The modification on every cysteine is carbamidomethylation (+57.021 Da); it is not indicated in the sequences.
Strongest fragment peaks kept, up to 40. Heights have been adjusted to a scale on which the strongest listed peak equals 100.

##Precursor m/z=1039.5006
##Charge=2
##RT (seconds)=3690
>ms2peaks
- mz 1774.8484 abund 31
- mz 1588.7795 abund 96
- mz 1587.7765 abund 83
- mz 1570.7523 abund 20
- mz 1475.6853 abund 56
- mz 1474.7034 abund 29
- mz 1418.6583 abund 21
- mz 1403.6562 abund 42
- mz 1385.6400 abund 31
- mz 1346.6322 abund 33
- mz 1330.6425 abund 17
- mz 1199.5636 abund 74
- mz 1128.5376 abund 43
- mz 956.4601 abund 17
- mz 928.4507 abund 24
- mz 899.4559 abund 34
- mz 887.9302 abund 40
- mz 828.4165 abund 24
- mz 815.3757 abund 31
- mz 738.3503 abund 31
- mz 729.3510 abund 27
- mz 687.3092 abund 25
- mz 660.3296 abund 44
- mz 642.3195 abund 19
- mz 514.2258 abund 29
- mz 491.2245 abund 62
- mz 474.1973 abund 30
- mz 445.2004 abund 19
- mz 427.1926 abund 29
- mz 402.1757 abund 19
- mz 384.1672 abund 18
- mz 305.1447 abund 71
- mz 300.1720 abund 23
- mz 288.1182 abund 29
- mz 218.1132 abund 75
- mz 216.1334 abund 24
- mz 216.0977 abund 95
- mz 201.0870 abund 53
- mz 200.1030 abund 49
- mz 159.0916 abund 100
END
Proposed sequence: ATGSGASKPAAGGDAFGALWSQA
Confidence: 99%
Mods: none
Elemental formula: C90H136N26O31
Theoretical neutral mass: 2076.9865 Da
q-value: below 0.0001
Source protein: ENTH domain-containing protein (SMACR_01405, A0A8S8ZQG7)
Observed mass: 2076.987 Da
Peptide ends: one end was not made by the enzyme
Peak assignments:
imm(W): 159.09
b19 iso1: 1588.78
internal-SQ: 216.10
b19: 1587.78
y2: 218.11
b15: 1199.56
y3: 305.14
y4: 491.22
y2-NH3: 201.09
y2-H2O: 200.10
b8: 660.33
b14: 1128.54
b17: 1403.66
b11: 899.46
b16: 1346.63
b17-H2O: 1385.64
y4-NH3: 474.20
b6-H2O: 427.19
b7-H2O: 514.23
y3-NH3: 288.12
b18: 1474.70
internal-SK: 216.13
b10: 828.42
internal-LW: 300.17
y15: 1418.66
b19-NH3: 1570.75
b6: 445.20
internal-WSQ: 402.18
b8-H2O: 642.32
internal-WSQ-H2O: 384.17

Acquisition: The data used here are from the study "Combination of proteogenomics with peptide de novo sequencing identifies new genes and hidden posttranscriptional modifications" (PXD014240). Sample from Sordaria macrospora. The sample: strain: R19027 (wild type); genotype: wild type; genome: PRJNA391581; material: mycelium; time: 7 days; medium: BMM liquid medium; method: trypsin digestion, pH 8. Proteolysis: trypsin.